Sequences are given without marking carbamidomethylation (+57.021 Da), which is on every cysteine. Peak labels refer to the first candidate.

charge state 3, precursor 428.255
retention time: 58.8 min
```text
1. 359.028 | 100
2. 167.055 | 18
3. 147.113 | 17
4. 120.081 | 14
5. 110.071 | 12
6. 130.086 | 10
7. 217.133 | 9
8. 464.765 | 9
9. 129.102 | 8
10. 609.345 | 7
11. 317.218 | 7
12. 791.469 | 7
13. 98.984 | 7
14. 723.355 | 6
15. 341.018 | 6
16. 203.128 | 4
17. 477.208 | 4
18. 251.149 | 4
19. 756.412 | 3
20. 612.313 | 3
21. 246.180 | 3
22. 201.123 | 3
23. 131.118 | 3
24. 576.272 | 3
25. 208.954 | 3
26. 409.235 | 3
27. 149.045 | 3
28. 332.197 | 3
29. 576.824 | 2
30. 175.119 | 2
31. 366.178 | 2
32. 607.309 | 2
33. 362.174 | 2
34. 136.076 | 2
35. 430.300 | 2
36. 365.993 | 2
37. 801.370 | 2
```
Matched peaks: 147.113 y1 | 120.081 imm. F | 110.071 imm. H | 130.086 y1-NH3 | 464.765 y8 2+ | 129.102 y1-H2O | 317.218 y3 | 791.469 y7 | 246.180 y2 | 332.197 internal FIA | 576.824 y10-NH3 2+ | 366.178 internal LHD | 430.300 y4
Proposed peptide: LQLHDVFIAVK, secure
PTMs: none | Monoisotopic mass: 1281.7445 Da | Intensity explained: 33% | Bond coverage: 6 of 10 | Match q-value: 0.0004 | From protein: Beta-1,3-N-acetylglucosaminyltransferase manic fringe (MFNG, O00587) | Organism: Homo sapiens

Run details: The sample was obtained from Homo sapiens. The sample: material: aortic valve leaflet; extract: 4 M guanidine hydrochloride extract (core matrisome), deglycosylated. Protein cleavage by trypsin. MS instrument: Q Exactive HF | fragmentation: HCD.